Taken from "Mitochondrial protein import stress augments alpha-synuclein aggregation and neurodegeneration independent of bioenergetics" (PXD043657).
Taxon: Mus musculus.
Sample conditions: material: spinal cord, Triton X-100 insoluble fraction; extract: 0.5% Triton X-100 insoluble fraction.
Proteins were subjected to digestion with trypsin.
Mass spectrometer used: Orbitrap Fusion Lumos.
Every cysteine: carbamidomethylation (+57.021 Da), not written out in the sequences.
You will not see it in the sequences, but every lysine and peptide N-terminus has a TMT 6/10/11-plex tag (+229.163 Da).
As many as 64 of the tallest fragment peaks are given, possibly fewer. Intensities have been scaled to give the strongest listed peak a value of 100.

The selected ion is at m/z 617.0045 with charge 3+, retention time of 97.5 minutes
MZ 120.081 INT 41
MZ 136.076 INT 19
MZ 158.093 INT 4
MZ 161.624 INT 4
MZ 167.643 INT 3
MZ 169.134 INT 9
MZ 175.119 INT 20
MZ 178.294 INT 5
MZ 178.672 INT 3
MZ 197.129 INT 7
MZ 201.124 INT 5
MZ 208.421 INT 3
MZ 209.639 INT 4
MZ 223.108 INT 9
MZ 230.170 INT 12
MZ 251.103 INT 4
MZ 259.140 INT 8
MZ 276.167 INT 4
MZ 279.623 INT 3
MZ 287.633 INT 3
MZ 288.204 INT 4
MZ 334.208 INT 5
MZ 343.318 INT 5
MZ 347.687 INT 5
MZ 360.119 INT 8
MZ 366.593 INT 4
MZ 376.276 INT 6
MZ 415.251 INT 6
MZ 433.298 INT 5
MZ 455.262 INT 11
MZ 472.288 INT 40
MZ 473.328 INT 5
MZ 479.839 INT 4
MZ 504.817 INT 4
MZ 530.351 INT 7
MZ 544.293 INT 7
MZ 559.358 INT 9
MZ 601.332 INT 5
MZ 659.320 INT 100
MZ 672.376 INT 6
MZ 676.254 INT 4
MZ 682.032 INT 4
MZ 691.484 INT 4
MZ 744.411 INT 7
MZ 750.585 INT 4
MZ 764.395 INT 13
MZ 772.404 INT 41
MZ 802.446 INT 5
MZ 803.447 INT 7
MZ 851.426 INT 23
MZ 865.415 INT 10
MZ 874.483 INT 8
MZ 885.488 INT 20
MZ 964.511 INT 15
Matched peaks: 175.119 y1, 276.167 y2, 472.288 y4, 601.332 y5, 764.395 y6, 851.426 y7, 964.511 y8, 415.251 b2, 544.293 b3, 659.320 b4, 772.404 b5, 885.488 b6, 158.093 y1-NH3, 259.140 y2-NH3, 455.262 y4-NH3, 744.411 a5, 169.134 internal-PV-CO, 197.129 internal-PV, 201.124 internal-LS, 223.108 internal-SY-CO, 251.103 internal-SY, 136.076 immonium Y, 230.170 whole tag
Candidate: GQEDLILSYEPVTR (confident)
Mods: only the fixed ones | Precursor mass error: +4.6 ppm | Explained intensity: 67% | Cleavages seen: 11 of 13 | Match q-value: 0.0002 | Organism: Mus musculus | Measured neutral mass: 1847.992 Da | Residues the ladder does not order: G1-Q2, P11-V12